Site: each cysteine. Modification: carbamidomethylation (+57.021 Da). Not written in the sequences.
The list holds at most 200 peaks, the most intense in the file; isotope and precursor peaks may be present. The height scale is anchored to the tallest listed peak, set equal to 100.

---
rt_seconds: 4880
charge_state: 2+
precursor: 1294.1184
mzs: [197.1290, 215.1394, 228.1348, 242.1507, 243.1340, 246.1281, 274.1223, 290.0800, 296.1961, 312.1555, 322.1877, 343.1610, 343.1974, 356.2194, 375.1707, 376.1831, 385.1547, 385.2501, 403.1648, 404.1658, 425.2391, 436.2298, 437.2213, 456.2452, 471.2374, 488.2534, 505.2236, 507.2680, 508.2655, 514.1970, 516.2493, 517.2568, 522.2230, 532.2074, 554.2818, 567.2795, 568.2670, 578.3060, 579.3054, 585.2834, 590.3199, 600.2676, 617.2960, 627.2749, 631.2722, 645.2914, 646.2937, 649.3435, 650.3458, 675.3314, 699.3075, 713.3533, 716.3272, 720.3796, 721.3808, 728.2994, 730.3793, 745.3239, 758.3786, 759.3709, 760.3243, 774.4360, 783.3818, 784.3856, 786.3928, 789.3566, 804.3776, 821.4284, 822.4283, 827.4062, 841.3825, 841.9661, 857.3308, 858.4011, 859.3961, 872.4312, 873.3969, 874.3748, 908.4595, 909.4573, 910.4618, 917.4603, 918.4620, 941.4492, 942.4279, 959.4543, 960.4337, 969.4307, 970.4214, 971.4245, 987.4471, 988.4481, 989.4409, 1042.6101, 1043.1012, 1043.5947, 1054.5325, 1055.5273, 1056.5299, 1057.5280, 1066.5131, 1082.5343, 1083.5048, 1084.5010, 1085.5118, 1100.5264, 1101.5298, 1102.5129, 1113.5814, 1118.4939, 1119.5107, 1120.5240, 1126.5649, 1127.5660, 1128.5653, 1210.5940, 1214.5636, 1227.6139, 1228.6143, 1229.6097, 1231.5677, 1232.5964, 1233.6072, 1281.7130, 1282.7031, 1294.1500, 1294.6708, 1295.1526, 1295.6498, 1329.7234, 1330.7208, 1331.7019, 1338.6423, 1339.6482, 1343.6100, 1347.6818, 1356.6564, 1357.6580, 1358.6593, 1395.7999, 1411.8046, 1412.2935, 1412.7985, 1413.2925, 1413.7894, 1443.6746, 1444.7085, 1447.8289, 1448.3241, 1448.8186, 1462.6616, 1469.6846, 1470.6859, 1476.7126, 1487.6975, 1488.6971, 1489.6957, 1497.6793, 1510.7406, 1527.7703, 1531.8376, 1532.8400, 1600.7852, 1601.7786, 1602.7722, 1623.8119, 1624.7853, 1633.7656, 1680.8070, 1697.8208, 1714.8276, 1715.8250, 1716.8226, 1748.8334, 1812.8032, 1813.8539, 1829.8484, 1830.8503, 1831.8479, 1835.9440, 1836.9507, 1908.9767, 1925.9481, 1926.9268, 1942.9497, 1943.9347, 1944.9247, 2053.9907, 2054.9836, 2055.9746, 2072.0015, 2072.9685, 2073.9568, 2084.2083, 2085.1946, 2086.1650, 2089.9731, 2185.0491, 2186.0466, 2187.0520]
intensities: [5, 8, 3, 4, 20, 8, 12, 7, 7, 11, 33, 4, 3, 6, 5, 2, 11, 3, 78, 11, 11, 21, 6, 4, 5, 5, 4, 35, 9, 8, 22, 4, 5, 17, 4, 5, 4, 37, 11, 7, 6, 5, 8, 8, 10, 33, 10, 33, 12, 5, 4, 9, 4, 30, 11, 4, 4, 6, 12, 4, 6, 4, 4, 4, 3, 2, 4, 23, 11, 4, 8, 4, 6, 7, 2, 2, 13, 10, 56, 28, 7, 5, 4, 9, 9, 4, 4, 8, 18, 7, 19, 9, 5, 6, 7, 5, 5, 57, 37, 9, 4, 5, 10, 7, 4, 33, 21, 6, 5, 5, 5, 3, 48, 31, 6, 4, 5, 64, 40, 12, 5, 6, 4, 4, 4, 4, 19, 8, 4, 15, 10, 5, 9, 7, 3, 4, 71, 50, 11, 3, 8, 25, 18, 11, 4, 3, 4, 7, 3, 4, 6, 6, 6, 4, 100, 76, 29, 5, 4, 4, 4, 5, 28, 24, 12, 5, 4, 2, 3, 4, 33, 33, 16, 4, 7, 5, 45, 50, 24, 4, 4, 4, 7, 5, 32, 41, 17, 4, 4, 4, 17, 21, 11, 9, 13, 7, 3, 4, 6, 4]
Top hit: IECLELDNLMETAFSTAAAANFR 99%
Formula: C111H175N29O38S2
Precursor mass error: +5.0 ppm
Cleavages seen: 20 of 22
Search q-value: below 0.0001
Species: Photorhabdus laumondii
Fragment matches: 215.1394 (a2), 228.1348 (internal NL), 243.1340 (b2), 246.1281 (internal CL-CO), 274.1223 (internal CL), 290.0800 (internal EC), 322.1877 (y2), 343.1610 (internal LDN), 356.2194 (internal LEL), 375.1707 (a3), 385.1547 (b3-H2O), 403.1648 (b3), 404.1658 (b3 isotope), 436.2298 (y3), 456.2452 (internal LDNL), 488.2534 (a4), 507.2680 (y4), 508.2655 (y4 isotope), 516.2493 (b4), 517.2568 (b4 isotope), 532.2074 (internal ECLE), 578.3060 (y5), 579.3054 (y5 isotope), 617.2960 (a5), 627.2749 (b5-H2O), 645.2914 (b5), 646.2937 (b5 isotope), 649.3435 (y6), 650.3458 (y6 isotope), 720.3796 (y7), 721.3808 (y7 isotope), 730.3793 (a6), 758.3786 (b6), 759.3709 (b6 isotope), 821.4284 (y8), 822.4283 (y8 isotope), 873.3969 (b7), 908.4595 (y9), 909.4573 (y9 isotope), 910.4618 (y9 2nd isotope), 959.4543 (a8), 969.4307 (b8-H2O), 970.4214 (b8-NH3), 971.4245 (b8-NH3 isotope), 987.4471 (b8), 988.4481 (b8 isotope), 989.4409 (b8 2nd isotope), 1055.5273 (y10), 1056.5299 (y10 isotope), 1057.5280 (y10 2nd isotope), 1083.5048 (b9-NH3), 1084.5010 (b9-NH3 isotope), 1085.5118 (b9-NH3 2nd isotope), 1100.5264 (b9), 1101.5298 (b9 isotope), 1126.5649 (y11), 1127.5660 (y11 isotope), 1128.5653 (y11 2nd isotope), 1210.5940 (y12-NH3), 1227.6139 (y12), 1228.6143 (y12 isotope), 1229.6097 (y12 2nd isotope), 1231.5677 (b10), 1338.6423 (y13-H2O), 1339.6482 (y13-H2O isotope), 1356.6564 (y13), 1357.6580 (y13 isotope), 1358.6593 (y13 2nd isotope), 1469.6846 (y14-H2O), 1470.6859 (y14-H2O isotope), 1487.6975 (y14), 1488.6971 (y14 isotope), 1489.6957 (y14 2nd isotope), 1600.7852 (y15), 1601.7786 (y15 isotope), 1602.7722 (y15 2nd isotope), 1714.8276 (y16), 1715.8250 (y16 isotope), 1716.8226 (y16 2nd isotope), 1829.8484 (y17), 1830.8503 (y17 isotope), 1831.8479 (y17 2nd isotope), 1942.9497 (y18), 1943.9347 (y18 isotope), 1944.9247 (y18 2nd isotope), 2185.0491 (y20), 2186.0466 (y20 isotope), 2187.0520 (y20 2nd isotope)
Another precursor seems to contribute: CFSDGIGNILNNDLISAAFNFER (2+), giving 783.3818 (y6), 941.4492 (y8), 1054.5325 (y9), 1510.7406 (y13), 1623.8119 (y14)

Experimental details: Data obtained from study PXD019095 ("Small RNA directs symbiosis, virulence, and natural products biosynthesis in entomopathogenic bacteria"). The biological material was derived from Photorhabdus laumondii. Cell pellets lysed in deoxycholate buffer, reduced with TCEP, alkylated with chloroacetamide, trypsin digested, desalted on C18 spin columns; nanoLC C18 30 min gradient on Q Exactive Plus, label-free quantification. Digest: trypsin.